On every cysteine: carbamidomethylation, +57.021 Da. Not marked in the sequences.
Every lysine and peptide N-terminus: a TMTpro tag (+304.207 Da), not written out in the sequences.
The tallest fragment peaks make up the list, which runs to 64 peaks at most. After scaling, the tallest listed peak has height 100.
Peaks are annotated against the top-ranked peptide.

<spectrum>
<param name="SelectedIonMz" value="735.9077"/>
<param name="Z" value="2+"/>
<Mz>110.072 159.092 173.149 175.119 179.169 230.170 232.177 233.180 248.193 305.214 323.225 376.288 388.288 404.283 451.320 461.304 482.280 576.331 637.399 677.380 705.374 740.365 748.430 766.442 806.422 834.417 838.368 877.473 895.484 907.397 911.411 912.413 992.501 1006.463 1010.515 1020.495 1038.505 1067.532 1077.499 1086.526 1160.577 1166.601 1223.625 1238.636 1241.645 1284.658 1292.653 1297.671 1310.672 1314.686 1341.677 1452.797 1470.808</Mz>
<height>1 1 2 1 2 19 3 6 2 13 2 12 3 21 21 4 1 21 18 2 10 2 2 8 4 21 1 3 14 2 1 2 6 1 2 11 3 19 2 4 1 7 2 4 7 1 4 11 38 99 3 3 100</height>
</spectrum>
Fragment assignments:
- 451.320: y1
- 637.399: y2
- 766.442: y3
- 895.484: y4
- 1010.515: y5
- 1067.532: y6
- 404.283: b1
- 461.304: b2
- 576.331: b3
- 705.374: b4
- 834.417: b5
- 1020.495: b6
- 748.430: y3-H2O
- 877.473: y4-H2O
- 992.501: y5-H2O
- 376.288: a1
- 677.380: a4
- 806.422: a5
- 1470.808: precursor
- 159.092: imm. W
- 305.214: tag ion
Sequences that fit:
* VGDEEWK (confidence 99%)
PTMs: only the fixed ones
Molecular formula: C54[13C]14H105N11[15N]4O20
Calculated mass: 1469.8011 Da
Precursor mass error: -0.2 ppm
Share of listed intensity explained: 57%
Bond coverage: 6 of 6
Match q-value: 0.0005
Organism: Python bivittatus
Neutral mass: 1469.801 Da

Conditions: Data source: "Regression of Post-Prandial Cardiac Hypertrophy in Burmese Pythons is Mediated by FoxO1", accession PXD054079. This one is from Python bivittatus. Conditions of this sample: material: heart ventricle tissue; mixed: pooled feeding timepoints (TMT multiplex). The peptides result from digestion with trypsin. Measured on Q Exactive HF-X. The peak lists were processed by MaxQuant, which moves fragments of known charge to their 1+ m/z.